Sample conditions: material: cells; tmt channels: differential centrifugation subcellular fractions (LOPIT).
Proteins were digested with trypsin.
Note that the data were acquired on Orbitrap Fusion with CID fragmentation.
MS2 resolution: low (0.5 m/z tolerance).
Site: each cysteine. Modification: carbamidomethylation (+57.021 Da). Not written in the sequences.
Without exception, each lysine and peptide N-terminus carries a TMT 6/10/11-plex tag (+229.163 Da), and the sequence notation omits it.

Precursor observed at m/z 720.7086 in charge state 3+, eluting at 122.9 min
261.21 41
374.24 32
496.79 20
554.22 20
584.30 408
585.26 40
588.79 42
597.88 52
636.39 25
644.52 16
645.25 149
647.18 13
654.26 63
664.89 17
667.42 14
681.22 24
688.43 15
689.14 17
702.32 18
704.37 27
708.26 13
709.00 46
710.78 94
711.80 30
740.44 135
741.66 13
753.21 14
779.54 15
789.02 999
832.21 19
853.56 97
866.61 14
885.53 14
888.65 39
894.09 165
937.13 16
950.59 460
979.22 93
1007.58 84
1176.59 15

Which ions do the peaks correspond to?
261.21 (y3+ +GGQ), 374.24 (y4+ +L), 584.30 (y6+ +PL), 740.44 (y7+ +R), 853.56 (y8+ +L), 704.37 (b4+), 496.79 (b6++ +QC), 554.22 (b7++ +D), 597.88 (b8++ +S), 654.26 (b9++ +L), 710.78 (b10++ +L), 789.02 (b11++ +R), 894.09 (b13++ +PL), 950.59 (b14++ +L), 979.22 (b15++ +G), 1007.58 (b16++ +G), 588.79 (b8-H2O++), 645.25 (b9-H2O++), 585.26 (y6+ 13C)

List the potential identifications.
QSMQQCDSLLRPLLGGQ (very strong)

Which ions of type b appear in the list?
b4, b6, b7, b8, b9, b10, b11, b13, b14, b15 and b16.

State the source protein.
Narbonolide/10-deoxymethynolide synthase PikA1 (PAPYR_8948, A0ABQ8U9J5), residues 8496 to 8512.